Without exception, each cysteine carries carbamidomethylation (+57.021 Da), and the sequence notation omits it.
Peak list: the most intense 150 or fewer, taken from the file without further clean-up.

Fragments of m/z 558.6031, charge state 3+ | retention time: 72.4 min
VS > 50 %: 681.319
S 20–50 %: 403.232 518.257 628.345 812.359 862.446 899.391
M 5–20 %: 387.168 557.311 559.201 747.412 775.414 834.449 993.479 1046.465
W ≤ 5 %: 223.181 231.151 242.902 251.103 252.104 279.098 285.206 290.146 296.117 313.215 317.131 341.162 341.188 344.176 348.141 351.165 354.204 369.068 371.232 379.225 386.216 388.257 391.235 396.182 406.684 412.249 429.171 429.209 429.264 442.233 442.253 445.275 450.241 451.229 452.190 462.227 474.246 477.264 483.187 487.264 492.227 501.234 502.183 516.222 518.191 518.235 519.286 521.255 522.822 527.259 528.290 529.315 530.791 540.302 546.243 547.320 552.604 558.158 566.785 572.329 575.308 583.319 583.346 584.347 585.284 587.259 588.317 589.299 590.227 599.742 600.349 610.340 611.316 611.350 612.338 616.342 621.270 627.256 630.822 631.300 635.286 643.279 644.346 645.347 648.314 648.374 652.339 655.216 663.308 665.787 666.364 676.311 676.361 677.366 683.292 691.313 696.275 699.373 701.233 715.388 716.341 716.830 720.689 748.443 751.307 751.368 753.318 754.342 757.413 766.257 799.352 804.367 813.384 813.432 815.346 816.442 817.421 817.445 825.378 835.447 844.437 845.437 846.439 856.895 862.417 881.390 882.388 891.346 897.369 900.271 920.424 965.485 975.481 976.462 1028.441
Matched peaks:
y2+	290.146
y3+	403.232
y4+	518.257
y5+	681.319
y5++	341.162
y6+	812.359
y6++	406.684
y7+	899.391
y8+	1046.465
b3+	371.232
b5+	628.345
b6+	775.414
b7+	862.446
b8+	993.479
y4-NH3+	501.234
y5-H2O+	663.308
y7-H2O+	881.390
y8-H2O+	1028.441
y10-H2O++	643.279
b3-NH3+	354.204
b5-H2O+	610.340
b5-NH3+	611.316
b6-H2O+	757.413
b7-H2O+	844.437
b8-H2O+	975.481
b8-NH3+	976.462
a5+	600.349
a7+	834.449
a8+	965.485
prec-H2O+++	552.604
int(YD-CO)	251.103
int(YD)	279.098
int(EWA)	387.168
int(WAFS)	492.227
int(YD-CO) M+1	252.104
a7+ M+1	835.447
b7-H2O+ M+1	845.437
b7-H2O+ M+2	846.439
y7-H2O+ M+1	882.388
Possible sequences:
* KLEWAFSMYDIDR - almost certain, 99%
Elemental formula: C77H112N18O22S; Theoretical neutral mass: 1672.7919 Da; Error: -2.7 ppm; Explained intensity: 66%; Cleavages seen: 8 of 12; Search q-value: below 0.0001; Observed mass: 1672.787 Da

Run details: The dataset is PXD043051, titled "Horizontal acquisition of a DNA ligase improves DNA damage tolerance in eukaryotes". Sample origin: Adineta vaga. The sample: material: whole animal soluble protein extract. The peptides result from digestion with trypsin. MS used: timsTOF Pro.